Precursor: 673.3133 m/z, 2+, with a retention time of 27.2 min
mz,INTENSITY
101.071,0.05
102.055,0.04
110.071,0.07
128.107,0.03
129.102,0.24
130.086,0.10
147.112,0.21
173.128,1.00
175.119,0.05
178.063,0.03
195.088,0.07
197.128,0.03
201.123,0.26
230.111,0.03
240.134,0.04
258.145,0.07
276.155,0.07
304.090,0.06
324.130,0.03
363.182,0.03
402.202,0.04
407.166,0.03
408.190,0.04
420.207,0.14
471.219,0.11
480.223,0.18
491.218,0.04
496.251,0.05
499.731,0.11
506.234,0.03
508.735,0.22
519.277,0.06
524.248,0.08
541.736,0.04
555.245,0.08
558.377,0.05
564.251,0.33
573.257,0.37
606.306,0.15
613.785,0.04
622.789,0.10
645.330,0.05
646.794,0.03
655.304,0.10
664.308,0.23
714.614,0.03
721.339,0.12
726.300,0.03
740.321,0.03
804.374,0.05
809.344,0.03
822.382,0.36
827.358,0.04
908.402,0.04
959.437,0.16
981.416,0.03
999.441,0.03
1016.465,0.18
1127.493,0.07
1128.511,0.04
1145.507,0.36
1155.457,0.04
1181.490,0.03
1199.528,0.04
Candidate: TVEGHTDSVGSEK (0.99)
Modified residues: none
Monoisotopic mass: 1344.6157 Da
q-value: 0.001
Measured neutral mass: 1344.612 Da
Order taken from the database: none
Peak annotations:
mz,ion
102.055,imm E
110.071,imm H
129.102,y1-H2O
130.086,y1-NH3
147.112,y1
173.128,a2
195.088,int. GH
201.123,b2
258.145,y2-H2O
276.155,y2
324.130,int. EGH
363.182,y3
402.202,y4-H2O
420.207,y4
471.219,y9-H2O(2+)
480.223,y9(2+)
496.251,a5
499.731,y10-H2O(2+)
506.234,b5-H2O
508.735,y10(2+)
519.277,y5
524.248,b5
564.251,y11-H2O(2+)
573.257,y11(2+)
606.306,y6
613.785,y12-H2O(2+)
622.789,y12(2+)
664.308,p-H2O(2+)
721.339,y7
740.321,b7
804.374,y8-H2O
809.344,b8-H2O
822.382,y8
827.358,b8
908.402,b9-H2O
959.437,y9
999.441,y10-NH3
1016.465,y10
1127.493,y11-H2O
1145.507,y11
1181.490,b12-H2O
1199.528,b12

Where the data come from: Origin (species): Maribacter sp. MAR_2009_72. Recorded for this sample: strain: MAR_2009_72 (DSM 29384); material: cells; medium: HaHa_100V with 0.3 g/L casamino acids; treatment: galactose; dose: 2 g/L; time: harvest at OD600 0.25. The peptides result from digestion with trypsin. For these measurements the instrument was Q Exactive HF and fragmentation was done by HCD.